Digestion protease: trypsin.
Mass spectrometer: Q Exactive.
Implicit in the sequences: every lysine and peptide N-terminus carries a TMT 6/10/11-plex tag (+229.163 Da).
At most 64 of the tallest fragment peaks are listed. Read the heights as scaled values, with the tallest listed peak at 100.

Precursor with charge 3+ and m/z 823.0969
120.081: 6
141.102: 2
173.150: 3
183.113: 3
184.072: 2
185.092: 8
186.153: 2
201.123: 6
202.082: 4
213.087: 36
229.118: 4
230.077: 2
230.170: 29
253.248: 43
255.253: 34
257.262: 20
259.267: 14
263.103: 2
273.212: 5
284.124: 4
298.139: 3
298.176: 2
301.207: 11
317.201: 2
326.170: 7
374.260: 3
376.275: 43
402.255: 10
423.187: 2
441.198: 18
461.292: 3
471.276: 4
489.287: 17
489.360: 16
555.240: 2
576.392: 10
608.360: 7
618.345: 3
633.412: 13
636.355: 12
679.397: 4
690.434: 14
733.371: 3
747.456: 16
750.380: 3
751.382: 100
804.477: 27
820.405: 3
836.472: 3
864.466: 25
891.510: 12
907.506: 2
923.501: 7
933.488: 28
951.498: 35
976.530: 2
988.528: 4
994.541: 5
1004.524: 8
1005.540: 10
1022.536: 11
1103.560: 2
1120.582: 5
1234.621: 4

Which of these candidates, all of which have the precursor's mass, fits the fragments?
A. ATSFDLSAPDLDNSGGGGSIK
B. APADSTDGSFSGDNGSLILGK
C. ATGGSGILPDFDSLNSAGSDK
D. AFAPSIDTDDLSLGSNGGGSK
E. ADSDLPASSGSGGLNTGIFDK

ATSFDLSAPDLDNSGGGGSIK, option A.

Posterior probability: 0.99
Ion assignments: [(120.08, "immonium F"), (183.11, "int. LS-H2O"), (184.07, "int. NS-H2O"), (185.09, "int. PD-CO"), (201.12, "int. LS"), (202.08, "int. NS"), (213.09, "int. PD"), (229.12, "int. DL"), (230.08, "int. DN"), (230.17, "cleaved tag"), (263.10, "int. FD"), (273.21, "a(1)"), (284.12, "int. APD"), (301.21, "b(1)"), (326.17, "int. PDL"), (374.26, "a(2)"), (376.28, "y(1)"), (402.26, "b(2)"), (441.20, "int. PDLD"), (461.29, "a(3)"), (471.28, "b(3)-H2O"), (489.29, "b(3)"), (489.36, "y(2)"), (555.24, "int. PDLDN"), (576.39, "y(3)"), (608.36, "a(4)"), (618.35, "b(4)-H2O"), (633.41, "y(4)"), (636.36, "b(4)"), (690.43, "y(5)"), (733.37, "b(5)-H2O"), (747.46, "y(6)"), (750.38, "y(14)-NH3 2+"), (751.38, "b(5)"), (804.48, "y(7)"), (836.47, "a(6)"), (864.47, "b(6)"), (891.51, "y(8)"), (923.50, "a(7)"), (933.49, "b(7)-H2O"), (951.50, "b(7)"), (988.53, "y(9)-NH3"), (994.54, "a(8)"), (1004.52, "b(8)-H2O"), (1022.54, "b(8)"), (1103.56, "y(10)-NH3"), (1120.58, "y(10)"), (1234.62, "b(10)")]